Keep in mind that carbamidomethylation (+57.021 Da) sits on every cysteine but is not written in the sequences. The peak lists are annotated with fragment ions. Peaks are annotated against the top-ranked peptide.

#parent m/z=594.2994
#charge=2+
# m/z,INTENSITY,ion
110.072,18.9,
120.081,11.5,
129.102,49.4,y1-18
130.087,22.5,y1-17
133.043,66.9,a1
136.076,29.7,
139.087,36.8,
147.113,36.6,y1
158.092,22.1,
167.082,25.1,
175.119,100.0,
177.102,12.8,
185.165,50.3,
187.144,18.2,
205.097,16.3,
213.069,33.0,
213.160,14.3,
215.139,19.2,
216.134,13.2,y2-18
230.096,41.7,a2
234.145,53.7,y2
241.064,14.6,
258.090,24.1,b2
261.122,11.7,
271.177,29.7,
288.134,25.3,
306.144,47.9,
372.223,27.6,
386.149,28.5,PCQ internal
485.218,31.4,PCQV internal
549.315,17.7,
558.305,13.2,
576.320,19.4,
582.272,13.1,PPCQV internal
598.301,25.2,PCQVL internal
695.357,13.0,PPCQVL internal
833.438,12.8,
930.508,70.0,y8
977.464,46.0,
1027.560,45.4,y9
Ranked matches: {"CPPCQVLVSK": "fairly high"}
Modified residues: only the fixed ones | Monoisotopic mass: 1186.5839 Da | Bonds covered: 4 of 9

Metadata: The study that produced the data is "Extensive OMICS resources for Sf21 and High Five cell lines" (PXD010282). Species listed for the study: Spodoptera frugiperda and Trichoplusia ni. Sample conditions: strain: Sf21; material: cells; extract: tryptic peptides, high pH reversed-phase prefractionated; method: MaxQuant Andromeda peak list, HCD FTMS. Cleaved with trypsin. Charge deconvolution was applied to those fragments whose charge was readable.